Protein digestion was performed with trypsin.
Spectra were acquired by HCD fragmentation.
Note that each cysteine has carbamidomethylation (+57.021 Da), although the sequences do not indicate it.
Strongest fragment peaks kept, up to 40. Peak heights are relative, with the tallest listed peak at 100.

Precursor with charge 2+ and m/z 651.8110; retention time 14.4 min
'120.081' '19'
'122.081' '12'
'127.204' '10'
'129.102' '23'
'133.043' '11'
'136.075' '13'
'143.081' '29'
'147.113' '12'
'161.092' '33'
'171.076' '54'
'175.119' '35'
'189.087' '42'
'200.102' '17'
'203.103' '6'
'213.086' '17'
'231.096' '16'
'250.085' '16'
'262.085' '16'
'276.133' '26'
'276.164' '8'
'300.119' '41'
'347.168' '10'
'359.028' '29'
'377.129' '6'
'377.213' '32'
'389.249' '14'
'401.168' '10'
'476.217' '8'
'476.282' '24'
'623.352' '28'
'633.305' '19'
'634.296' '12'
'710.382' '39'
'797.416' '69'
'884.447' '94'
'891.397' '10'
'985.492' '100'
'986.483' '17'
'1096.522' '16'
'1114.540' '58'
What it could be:
* TETSSSSFVTTR (75%)
* TESTSSSFVTTR (25%)
Precursor neutral mass: 1301.607 Da
Peak annotations for the leading candidate:
884.447  y_8
797.416  y_7
710.382  y_6
175.119  y_1
377.213  y_3
623.352  y_5
476.282  y_4
120.081  imm. F
213.086  b_2-H2O
231.096  b_2
401.168  b_4-H2O
276.164  y_2
203.103  a_2